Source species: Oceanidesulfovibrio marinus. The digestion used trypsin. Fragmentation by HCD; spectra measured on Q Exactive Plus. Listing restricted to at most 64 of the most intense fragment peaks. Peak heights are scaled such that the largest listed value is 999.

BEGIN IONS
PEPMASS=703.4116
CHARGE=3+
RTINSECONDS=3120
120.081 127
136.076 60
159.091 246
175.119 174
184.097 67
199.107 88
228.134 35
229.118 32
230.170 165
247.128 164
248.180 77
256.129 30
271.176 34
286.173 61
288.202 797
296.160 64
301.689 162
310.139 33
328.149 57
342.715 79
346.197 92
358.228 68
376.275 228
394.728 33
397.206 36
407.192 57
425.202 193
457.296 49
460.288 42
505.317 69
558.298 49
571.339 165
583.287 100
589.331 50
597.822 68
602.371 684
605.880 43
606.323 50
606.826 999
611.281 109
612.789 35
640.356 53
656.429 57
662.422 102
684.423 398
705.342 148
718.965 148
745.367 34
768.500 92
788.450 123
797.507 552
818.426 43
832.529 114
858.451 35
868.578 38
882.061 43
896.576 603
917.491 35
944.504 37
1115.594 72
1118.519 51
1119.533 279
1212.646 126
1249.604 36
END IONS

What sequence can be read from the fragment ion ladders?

A neutral mass of 2107.213 Da follows from the precursor at m/z 703.4116 with charge 3+.

Start at 19.018 (water plus a proton) and follow the y series from the C-terminus:
y1 376.275: +357.257 = K(+229.16)
y2 505.317: +129.042 = E
y3 602.371: +97.054 = P
y4 788.450: +186.079 = W
y5 917.491: +129.041 = E
y7 1115.594: +198.103 = a gap consistent with P + T
y8 1212.646: +97.052 = P
From the last y ion up to MH+: 895.57 = a gap that this step does not resolve

b ladder (N-terminus first), start = proton (1.007):
b1 358.228: +357.221 = Q with the terminal +229.16
b2 457.296: +99.068 = V
b3 571.339: +114.043 = N
b4 684.423: +113.084 = L/I
b5 797.507: +113.084 = L/I
b6 896.576: +99.069 = V

These singly charged ions give only part of the sequence: [TMT6plex]-QVNLLVP<198.103>EWPEK[TMT6plex]. Leu and Ile weigh the same, so both are written L.

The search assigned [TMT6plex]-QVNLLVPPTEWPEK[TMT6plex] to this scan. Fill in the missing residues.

198.103: PT, 198.100 by calculation
Peptide mass: 2107.208 Da (calculated).

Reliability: very high
Peaks accounted for:
159.09: imm. W
199.11: internal-PT
228.13: internal-NL
230.17: intact tag
296.16: internal-PPT
301.69: y3++
310.14: internal-PTE-H2O
328.15: internal-PTE
358.23: b1+
376.28: y1+
394.73: y4++
425.20: internal-PPTE
457.30: b2+
505.32: y2+
558.30: y7++
571.34: b3+
597.82: y8-H2O++
602.37: y3+
606.83: y8++
611.28: internal-PPTEW
656.43: a4+
684.42: b4+
788.45: y4+
797.51: b5+
868.58: a6+
896.58: b6+
917.49: y5+
1115.59: y7+
1212.65: y8+